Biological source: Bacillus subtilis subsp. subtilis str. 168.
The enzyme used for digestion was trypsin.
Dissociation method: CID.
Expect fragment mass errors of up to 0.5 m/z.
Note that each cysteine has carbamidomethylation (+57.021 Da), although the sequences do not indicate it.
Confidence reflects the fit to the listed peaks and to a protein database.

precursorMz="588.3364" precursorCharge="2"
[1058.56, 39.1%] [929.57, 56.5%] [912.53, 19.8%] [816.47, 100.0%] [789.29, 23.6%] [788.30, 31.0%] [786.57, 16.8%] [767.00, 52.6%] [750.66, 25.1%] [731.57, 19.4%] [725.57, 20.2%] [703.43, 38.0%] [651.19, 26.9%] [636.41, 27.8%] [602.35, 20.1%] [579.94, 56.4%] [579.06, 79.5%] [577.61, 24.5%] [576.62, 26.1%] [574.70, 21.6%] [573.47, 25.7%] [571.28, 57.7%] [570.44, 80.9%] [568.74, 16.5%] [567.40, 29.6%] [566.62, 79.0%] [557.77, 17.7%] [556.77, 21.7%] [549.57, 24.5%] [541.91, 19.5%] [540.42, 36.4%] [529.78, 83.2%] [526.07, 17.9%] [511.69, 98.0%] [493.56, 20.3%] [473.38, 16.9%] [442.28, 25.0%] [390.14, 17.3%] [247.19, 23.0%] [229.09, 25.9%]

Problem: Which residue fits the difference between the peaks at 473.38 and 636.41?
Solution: With a residue mass of 163.06, tyrosine (Y) matches the gap of 163.03.

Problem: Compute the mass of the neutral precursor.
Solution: 1174.658 Da [(m/z − 1.00728) × 2].

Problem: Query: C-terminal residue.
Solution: Residue: valine (V).

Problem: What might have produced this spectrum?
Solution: AILNQYILEV (confident)

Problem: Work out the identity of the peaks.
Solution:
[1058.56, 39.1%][b9+] [929.57, 56.5%][b8+] [912.53, 19.8%][b8-NH3+] [816.47, 100.0%][b7+] [789.29, 23.6%][n/a] [788.30, 31.0%][n/a] [786.57, 16.8%][n/a] [767.00, 52.6%][n/a] [750.66, 25.1%][n/a] [731.57, 19.4%][n/a] [725.57, 20.2%][n/a] [703.43, 38.0%][b6+] [651.19, 26.9%][n/a] [636.41, 27.8%][y5+] [602.35, 20.1%][n/a] [579.94, 56.4%][n/a] [579.06, 79.5%][p-H2O++] [577.61, 24.5%][n/a] [576.62, 26.1%][n/a] [574.70, 21.6%][n/a] [573.47, 25.7%][n/a] [571.28, 57.7%][n/a] [570.44, 80.9%][n/a] [568.74, 16.5%][n/a] [567.40, 29.6%][n/a] [566.62, 79.0%][n/a] [557.77, 17.7%][n/a] [556.77, 21.7%][n/a] [549.57, 24.5%][n/a] [541.91, 19.5%][n/a] [540.42, 36.4%][b5+] [529.78, 83.2%][n/a] [526.07, 17.9%][n/a] [511.69, 98.0%][n/a] [493.56, 20.3%][n/a] [473.38, 16.9%][y4+] [442.28, 25.0%][n/a] [390.14, 17.3%][n/a] [247.19, 23.0%][y2+] [229.09, 25.9%][y2-H2O+]

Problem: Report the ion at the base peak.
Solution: At m/z 816.47 the ion is b7+, which denotes the first 7 residues (AILNQYI), charge 1+.

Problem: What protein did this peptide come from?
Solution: Xylose isomerase (xylA, P0CI80), residues 436 to 445.

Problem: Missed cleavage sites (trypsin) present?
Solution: The peptide contains none.

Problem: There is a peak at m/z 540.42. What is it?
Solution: m/z 540.42 represents b5+, namely the first 5 residues (AILNQ), charge 1+.